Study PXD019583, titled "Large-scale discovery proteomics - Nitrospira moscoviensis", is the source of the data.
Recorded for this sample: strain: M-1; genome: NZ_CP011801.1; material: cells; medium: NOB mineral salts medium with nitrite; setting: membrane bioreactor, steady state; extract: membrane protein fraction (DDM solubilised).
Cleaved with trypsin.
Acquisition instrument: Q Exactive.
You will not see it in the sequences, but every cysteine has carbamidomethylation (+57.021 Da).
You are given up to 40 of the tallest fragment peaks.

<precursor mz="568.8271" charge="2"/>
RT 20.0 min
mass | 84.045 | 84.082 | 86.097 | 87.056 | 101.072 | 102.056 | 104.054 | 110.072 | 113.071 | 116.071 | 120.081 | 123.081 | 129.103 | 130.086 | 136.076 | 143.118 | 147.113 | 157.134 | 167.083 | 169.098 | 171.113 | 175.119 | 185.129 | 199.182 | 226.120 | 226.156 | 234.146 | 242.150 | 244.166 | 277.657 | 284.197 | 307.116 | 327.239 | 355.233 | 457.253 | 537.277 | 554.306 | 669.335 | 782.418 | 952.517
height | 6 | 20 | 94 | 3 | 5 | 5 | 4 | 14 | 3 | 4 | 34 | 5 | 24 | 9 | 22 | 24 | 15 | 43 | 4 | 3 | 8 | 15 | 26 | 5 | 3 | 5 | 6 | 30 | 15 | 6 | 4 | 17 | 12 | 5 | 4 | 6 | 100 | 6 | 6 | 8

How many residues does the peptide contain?
Number of residues: 11.

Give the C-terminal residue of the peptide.
R = arginine.

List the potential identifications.
ALGIIDPGPQR (99%)

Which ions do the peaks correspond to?
m/z 554.306: y(5)
m/z 86.097: L/I immonium
m/z 157.134: a(2)
m/z 242.150: b(3)
m/z 185.129: b(2)
m/z 143.118: internal-LG-CO
m/z 175.119: y(1)
m/z 327.239: a(4)
m/z 171.113: internal-LG
m/z 952.517: y(9)
m/z 669.335: y(6)
m/z 277.657: y(5)++
m/z 782.418: y(7)
m/z 537.277: y(5)-NH3
m/z 84.045: Q-NH3 immonium
m/z 355.233: b(4)
m/z 101.072: Q immonium
m/z 284.197: internal-LGI
m/z 457.253: y(4)
m/z 226.120: internal-PQ

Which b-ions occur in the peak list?
b2, b3 and b4.

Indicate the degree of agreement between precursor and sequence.
Computed m/z 568.8248, giving +4.1 ppm error.